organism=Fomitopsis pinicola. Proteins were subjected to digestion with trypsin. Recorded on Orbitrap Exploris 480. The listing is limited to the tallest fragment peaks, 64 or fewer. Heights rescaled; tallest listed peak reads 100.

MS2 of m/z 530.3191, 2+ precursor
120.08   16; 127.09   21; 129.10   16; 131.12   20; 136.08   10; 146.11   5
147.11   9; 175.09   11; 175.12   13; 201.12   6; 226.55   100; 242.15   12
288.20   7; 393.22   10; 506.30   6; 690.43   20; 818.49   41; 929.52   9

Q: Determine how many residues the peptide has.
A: 9 residues long.

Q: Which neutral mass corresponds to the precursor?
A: The m/z less the proton mass (1.00728), all multiplied by 2, is 1058.624 Da.

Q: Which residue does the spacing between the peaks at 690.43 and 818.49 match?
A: Gap of 128.06 observed, consistent with residue mass 128.06 for glutamine (Q).

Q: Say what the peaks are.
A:
| m/z | ion |
|---|---|
| 175.12 | y1 |
| 393.22 | y3 |
| 690.43 | y6 |
| 818.49 | y7 |
| 242.15 | b2 |
| 929.52 | y8-NH3 |
| 120.08 | imm. F |

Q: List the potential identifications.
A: IQQALLFAR
Confidence: very strong